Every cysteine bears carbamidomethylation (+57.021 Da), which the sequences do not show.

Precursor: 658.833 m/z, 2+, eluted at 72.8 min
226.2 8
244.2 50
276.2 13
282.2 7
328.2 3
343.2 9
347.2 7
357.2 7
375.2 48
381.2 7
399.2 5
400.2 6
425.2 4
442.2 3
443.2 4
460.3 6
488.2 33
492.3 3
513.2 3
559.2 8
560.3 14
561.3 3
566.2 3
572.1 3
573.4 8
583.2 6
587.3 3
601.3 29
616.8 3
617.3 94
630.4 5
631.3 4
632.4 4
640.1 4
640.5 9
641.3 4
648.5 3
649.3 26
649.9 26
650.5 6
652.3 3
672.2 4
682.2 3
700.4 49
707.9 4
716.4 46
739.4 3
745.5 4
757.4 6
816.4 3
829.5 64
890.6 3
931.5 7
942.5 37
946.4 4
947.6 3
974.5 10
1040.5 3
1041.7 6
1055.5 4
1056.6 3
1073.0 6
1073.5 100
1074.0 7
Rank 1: CDVILVGCGVPK
ID confidence: near certain
Alternatives: none
Bond coverage: 9 of 11
Organism: Prymnesium parvum
Observed mass: 1315.651 Da
Order not shown by the fragments: C1-D2, P11-K12
Peak identities: 1073.5 = b10, 617.3 = y6, 829.5 = y8, 244.2 = y2, 700.4 = b6, 375.2 = b3, 716.4 = y7, 942.5 = y9, 488.2 = b4, 601.3 = b5, 649.9 = precursor-H2O 2+, 560.3 = y5, 276.2 = b2, 974.5 = b9, 343.2 = y3, 226.2 = y2-H2O, 573.4 = a5, 357.2 = b3-H2O, 347.2 = a3, 1041.7 = y10, 757.4 = b7, 400.2 = y4, 460.3 = a4, 1055.5 = b10-H2O, 561.3 = y5 M+1, 739.4 = b7-H2O

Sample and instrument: The sample originates from Prymnesium parvum. Recorded for this sample: strain: 12B1; material: lyophilized cell pellet; extract: tryptic peptides (urea/SDS lysate). The peptides result from digestion with trypsin. Mass spectrometer: Orbitrap Fusion. Fragmentation method: CID. Fragment tolerance: 0.5 m/z.